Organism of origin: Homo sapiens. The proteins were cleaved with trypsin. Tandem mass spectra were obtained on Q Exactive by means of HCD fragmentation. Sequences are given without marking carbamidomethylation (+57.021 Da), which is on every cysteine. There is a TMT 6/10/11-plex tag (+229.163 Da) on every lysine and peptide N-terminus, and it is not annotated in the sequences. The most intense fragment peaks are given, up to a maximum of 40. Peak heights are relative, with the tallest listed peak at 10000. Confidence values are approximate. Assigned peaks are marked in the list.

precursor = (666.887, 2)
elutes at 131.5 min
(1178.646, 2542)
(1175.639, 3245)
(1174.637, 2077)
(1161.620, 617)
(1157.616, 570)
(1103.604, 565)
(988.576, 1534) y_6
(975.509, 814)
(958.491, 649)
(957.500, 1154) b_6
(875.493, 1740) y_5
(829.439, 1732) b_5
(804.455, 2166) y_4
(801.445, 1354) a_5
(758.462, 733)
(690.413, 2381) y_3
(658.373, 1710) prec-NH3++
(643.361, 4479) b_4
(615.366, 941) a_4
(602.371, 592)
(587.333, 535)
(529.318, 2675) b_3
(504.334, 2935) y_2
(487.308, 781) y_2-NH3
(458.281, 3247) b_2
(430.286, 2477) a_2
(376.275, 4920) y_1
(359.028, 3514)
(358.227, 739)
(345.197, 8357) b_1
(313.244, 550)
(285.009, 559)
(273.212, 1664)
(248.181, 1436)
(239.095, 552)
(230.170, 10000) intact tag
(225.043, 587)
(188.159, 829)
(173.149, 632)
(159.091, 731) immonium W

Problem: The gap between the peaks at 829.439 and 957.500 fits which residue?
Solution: For a gap of 128.061, the match is glutamine (Q), with residue mass 128.059.

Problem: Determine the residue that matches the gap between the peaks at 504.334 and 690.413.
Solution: They sit 186.079 apart, and that matches tryptophan (W) (residue mass 186.079).

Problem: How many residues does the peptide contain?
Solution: 7 residues in total.

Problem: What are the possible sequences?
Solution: DIANWQK (very high, 99%)

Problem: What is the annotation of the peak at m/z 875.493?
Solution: m/z 875.493 is due to y_5, that is, the last 5 residues (ANWQK), charge 1+.

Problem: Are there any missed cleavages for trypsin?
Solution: No missed cleavages.